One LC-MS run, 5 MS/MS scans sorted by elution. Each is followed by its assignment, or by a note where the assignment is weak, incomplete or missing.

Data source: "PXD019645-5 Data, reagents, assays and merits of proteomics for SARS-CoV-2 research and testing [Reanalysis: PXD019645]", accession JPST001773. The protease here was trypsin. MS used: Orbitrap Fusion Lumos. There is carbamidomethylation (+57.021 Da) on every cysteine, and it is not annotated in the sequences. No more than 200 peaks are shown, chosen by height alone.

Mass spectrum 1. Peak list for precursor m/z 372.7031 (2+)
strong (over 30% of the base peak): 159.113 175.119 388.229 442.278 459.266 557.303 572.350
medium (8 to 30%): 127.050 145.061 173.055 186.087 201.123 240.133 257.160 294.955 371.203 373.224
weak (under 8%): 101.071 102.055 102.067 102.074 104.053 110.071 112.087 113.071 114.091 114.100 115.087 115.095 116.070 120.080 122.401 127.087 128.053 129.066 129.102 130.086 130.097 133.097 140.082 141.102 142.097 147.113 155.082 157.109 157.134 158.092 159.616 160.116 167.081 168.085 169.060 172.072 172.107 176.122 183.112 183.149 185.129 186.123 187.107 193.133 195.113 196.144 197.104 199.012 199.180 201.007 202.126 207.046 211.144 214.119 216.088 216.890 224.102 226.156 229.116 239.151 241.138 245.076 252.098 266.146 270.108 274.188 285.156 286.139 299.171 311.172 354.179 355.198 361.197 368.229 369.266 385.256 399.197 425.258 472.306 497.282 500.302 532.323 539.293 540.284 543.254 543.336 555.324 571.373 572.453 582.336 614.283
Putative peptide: GDLANVR
Chance of being right: 75%
Alternative assignments: -
Fragment ions:
* 112.087 = Imm-R-NH3
* 145.061 = a2
* 157.109 = y1-H2O
* 158.092 = y1-NH3
* 173.055 = b2
* 175.119 = y1
* 176.122 = y1 isotope
* 257.160 = y2-NH3
* 274.188 = y2
* 285.156 = int. ANV
* 286.139 = b3
* 299.171 = int. LAN
* 388.229 = y3
* 459.266 = y4
* 555.324 = y5-NH3
* 572.350 = y5

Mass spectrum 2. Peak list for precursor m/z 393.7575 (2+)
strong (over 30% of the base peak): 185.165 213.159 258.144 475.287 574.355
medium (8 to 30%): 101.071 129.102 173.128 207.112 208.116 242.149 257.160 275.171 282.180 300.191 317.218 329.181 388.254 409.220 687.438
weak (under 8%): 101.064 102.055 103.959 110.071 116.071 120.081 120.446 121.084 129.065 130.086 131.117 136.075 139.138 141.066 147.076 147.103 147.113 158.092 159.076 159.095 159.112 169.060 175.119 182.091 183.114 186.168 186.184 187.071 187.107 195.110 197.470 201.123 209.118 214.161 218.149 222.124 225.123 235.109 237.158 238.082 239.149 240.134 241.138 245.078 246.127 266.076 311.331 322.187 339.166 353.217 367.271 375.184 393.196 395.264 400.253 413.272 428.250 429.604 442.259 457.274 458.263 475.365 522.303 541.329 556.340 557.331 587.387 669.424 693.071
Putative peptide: VLVSLQK
Chance of being right: 95%
Alternative assignments: -
Modifications: none
Elemental formula: C36H67N9O10
Backbone bonds with an ion: 6 of 6
Fragment ions:
* 101.071 = Imm-Q
* 129.102 = y1-H2O
* 130.086 = y1-NH3
* 147.113 = y1
* 159.112 = int. VS-CO
* 173.128 = int. SL-CO
* 183.114 = int. SL-H2O
* 185.165 = a2
* 186.168 = a2 isotope
* 187.107 = int. VS
* 201.123 = int. SL
* 213.159 = b2
* 214.161 = b2 isotope
* 242.149 = int. LQ
* 257.160 = y2-H2O
* 258.144 = y2-NH3
* 275.171 = y2
* 282.180 = int. LVS-H2O
* 300.191 = int. LVS
* 329.181 = int. SLQ
* 388.254 = y3
* 413.272 = int. LVSL
* 428.250 = int. VSLQ
* 457.274 = y4-H2O
* 458.263 = y4-NH3
* 475.287 = y4
* 556.340 = y5-H2O
* 557.331 = y5-NH3
* 574.355 = y5
* 669.424 = y6-H2O
* 687.438 = y6

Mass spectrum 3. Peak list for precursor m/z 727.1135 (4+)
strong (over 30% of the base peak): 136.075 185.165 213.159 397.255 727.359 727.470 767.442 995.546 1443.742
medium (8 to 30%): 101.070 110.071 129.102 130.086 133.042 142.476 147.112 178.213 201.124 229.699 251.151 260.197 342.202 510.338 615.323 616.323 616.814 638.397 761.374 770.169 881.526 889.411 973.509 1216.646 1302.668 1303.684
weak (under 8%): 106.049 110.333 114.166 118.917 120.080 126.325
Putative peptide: none found

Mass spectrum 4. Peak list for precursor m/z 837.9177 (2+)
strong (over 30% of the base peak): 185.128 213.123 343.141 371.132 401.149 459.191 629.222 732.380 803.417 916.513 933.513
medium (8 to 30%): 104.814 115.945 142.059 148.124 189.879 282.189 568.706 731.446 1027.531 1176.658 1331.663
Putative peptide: no confident match

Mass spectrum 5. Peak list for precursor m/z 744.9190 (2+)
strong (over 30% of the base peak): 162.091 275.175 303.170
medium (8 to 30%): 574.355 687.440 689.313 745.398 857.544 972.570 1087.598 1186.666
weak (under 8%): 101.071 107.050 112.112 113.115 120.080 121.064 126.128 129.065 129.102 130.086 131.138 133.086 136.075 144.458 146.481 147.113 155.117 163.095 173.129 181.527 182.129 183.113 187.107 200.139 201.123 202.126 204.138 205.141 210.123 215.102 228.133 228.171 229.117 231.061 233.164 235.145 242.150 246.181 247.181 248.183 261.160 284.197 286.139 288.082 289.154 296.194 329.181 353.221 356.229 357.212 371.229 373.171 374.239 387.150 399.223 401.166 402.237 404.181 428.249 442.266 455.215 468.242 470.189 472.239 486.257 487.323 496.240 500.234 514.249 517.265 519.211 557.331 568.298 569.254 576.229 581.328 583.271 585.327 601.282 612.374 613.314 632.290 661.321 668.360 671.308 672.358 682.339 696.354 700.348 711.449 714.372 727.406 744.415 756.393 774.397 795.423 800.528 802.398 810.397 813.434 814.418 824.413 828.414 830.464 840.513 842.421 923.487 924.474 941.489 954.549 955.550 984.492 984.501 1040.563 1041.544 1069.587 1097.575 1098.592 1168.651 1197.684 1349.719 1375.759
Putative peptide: no confident match